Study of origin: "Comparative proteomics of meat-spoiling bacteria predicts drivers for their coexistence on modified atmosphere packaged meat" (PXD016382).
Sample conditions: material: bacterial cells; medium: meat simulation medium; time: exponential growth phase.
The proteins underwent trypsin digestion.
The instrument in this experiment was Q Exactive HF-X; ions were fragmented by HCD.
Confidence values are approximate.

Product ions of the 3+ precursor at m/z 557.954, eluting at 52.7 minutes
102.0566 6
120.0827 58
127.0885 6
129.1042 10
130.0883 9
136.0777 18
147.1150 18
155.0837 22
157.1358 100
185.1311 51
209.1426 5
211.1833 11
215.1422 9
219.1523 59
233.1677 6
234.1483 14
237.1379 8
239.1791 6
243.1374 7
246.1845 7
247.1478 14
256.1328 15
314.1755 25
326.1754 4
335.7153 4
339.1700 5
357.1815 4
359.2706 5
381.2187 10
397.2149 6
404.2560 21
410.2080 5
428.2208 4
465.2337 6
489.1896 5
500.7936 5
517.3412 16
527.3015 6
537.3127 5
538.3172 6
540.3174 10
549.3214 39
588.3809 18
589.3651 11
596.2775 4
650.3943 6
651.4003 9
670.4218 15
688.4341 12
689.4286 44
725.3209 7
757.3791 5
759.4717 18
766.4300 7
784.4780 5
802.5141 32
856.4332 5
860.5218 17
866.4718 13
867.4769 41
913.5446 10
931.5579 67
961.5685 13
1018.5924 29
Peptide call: HVPMMEYNPIEALK, strong
Molecular formula: C75H118N18O21S2
Bond coverage: 6 of 13
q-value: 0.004
Residues the ladder does not order: H1-V2, P3-M4, Y7-N8, P9-L13
Interpreted peaks: [(102.06, "imm(E)"), (129.10, "y1-H2O"), (130.09, "y1-NH3"), (136.08, "imm(Y)"), (147.12, "y1"), (209.14, "a2"), (237.14, "b2"), (335.72, "y6++"), (465.23, "b4"), (596.28, "b5"), (670.42, "y6"), (725.32, "b6")]
Likely also present: AIELTALGLSK, 2+, precursor 558.34. Ions: b2 185.13, y2 234.15, b3 314.18, y4 404.26, y5 517.34, y6 588.38, y7 689.43, y8 802.51, y9 931.56